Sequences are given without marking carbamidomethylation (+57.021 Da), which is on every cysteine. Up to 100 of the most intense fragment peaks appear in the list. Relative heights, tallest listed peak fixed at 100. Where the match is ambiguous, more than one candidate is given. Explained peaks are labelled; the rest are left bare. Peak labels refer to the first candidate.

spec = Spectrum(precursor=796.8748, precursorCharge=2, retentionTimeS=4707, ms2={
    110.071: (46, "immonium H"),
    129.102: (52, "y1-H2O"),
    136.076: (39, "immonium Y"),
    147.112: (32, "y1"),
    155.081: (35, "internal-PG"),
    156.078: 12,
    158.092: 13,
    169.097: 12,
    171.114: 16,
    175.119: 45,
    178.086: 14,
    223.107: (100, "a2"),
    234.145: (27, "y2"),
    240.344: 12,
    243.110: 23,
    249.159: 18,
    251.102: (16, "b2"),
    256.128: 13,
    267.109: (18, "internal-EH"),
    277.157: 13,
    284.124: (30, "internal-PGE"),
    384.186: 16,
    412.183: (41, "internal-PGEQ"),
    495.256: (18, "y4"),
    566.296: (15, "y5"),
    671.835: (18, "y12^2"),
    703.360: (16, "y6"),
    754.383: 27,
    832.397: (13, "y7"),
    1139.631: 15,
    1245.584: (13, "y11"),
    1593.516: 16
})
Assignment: SYPGEQVEHAFNSK, probability 0.99
Mods: none
Molecular formula: C70H101N19O24
Calculated monoisotopic mass: 1591.7267 Da
Mass error: +5.2 ppm
Explained intensity: 67%
Bond coverage: 8 of 13
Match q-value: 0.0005
Protein match: Protein Flattop homolog (CFAP126, A8IVJ1)
Residues: 4-17
Organism: Chlamydomonas reinhardtii
Residues the ladder does not order: S1-Y2, G4-V7, F11-N12

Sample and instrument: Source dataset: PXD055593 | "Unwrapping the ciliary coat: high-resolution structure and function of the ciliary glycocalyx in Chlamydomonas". Sample from Chlamydomonas reinhardtii. The enzyme used for digestion was trypsin. Instrument: Q Exactive HF; fragmentation: HCD.